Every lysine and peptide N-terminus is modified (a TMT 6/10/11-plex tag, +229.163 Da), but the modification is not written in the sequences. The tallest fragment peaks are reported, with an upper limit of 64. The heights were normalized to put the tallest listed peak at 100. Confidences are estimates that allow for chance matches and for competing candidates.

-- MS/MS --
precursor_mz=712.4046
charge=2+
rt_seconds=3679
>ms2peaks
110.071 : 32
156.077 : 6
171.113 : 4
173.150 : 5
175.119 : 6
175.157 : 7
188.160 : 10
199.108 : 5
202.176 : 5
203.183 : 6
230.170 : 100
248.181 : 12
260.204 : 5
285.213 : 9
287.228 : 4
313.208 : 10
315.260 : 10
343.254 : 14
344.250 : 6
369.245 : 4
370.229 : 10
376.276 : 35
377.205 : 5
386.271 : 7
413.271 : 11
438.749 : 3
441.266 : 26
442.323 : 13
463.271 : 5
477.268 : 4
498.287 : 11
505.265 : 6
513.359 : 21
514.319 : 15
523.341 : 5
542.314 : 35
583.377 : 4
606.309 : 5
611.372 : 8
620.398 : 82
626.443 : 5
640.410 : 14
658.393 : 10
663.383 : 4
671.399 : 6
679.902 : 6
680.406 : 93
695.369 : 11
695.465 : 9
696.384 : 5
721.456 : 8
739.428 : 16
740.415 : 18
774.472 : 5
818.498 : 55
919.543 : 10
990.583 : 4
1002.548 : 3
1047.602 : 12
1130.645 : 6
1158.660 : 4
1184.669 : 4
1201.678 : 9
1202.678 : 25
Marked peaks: {"y1": 376.276, "y2": 523.341, "y3": 620.398, "y5": 818.498, "y6": 919.543, "y7": 990.583, "y8": 1047.602, "b1": 377.205, "b3": 505.265, "b4": 606.309, "b2-CH4SO": 370.229, "b3-CH4SO": 441.266, "b4-CH4SO": 542.314, "b6-CH4SO": 740.415, "a3": 477.268, "precursor-CH4SO++": 680.406, "tag ion": 230.170}
Proposed peptide: M[Oxidation]GATPTPFK - almost certain
Molecular formula: C59[13C]8H108N12[15N]2O17S
Explained intensity: 55%
Bonds covered: 7 of 8
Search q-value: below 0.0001

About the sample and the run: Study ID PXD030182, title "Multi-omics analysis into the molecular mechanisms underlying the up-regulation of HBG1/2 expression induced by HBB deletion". Sample species: Homo sapiens. Conditions of this sample: strain: HUDEP2; material: cells; mixed conditions: wild type and HBB knockout. Enzyme: trypsin. These are HCD spectra acquired on LTQ Orbitrap.